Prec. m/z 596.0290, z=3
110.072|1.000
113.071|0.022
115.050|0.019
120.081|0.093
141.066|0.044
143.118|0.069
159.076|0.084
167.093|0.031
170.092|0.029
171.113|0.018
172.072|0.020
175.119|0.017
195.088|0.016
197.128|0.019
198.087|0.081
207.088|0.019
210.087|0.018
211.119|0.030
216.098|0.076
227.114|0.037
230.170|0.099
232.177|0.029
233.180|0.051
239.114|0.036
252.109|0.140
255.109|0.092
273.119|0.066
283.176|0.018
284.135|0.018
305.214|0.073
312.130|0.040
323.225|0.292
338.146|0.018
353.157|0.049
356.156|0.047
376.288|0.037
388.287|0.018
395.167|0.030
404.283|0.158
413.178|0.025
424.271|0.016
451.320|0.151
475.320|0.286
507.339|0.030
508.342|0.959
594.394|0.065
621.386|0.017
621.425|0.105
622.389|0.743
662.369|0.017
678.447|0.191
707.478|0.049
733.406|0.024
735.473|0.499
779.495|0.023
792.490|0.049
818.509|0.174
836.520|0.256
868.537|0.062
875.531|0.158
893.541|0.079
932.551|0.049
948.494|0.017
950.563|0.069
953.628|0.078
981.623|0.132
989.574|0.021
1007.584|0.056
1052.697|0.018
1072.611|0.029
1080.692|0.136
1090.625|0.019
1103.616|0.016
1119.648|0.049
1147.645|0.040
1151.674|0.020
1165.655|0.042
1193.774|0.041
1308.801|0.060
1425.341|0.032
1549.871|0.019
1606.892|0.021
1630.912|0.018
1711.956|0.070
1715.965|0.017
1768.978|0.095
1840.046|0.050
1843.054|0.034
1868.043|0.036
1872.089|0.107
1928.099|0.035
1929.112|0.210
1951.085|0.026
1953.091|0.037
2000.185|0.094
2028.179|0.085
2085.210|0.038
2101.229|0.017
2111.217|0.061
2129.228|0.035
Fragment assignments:
451.320	y_1
508.342	y_2
621.425	y_3
678.447	y_4
779.495	y_5
404.283	b_1
475.320	b_2
622.389	b_3
735.473	b_4
836.520	b_5
893.541	b_6
950.563	b_7
1007.584	b_8
1165.655	b_10
818.509	b_5-18
875.531	b_6-18
932.551	b_7-18
989.574	b_8-18
1090.625	b_9-18
1147.645	b_10-18
376.288	a_1
594.394	a_3
707.478	a_4
115.050	internal-GG
141.066	internal-TG-18
143.118	internal-GI-28
159.076	internal-TG
171.113	internal-GI
172.072	internal-GGG
198.087	internal-TGG-18
216.098	internal-TGG
273.119	internal-TGGG
120.081	imm. F
305.214	intact tag
Top candidate: (tmtpro)-VAFITGGGTGIGK(tmtpro)
Estimated confidence: high, 99%
Formula: C69[13C]14H138N16[15N]4O22; Calculated mass: 1785.0646 Da; Precursor error: +0.3 ppm; Share of listed intensity explained: 54%; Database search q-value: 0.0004; Protein: 2,4-dienoyl-CoA reductase [(3E)-enoyl-CoA-producing], mitochondrial (DECR1, A0A9F2RAS1); Residues: 62-74; Neutral mass: 1785.065 Da

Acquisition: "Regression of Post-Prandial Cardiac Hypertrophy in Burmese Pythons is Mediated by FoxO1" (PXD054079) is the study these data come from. In terms of species, the sample is from Python bivittatus. Sample details: material: heart ventricle tissue; mixed: pooled feeding timepoints (TMT multiplex). Proteins were proteolysed with trypsin. The data come from Q Exactive HF-X. Where isotope peaks gave a fragment's charge, it was converted to its singly charged m/z.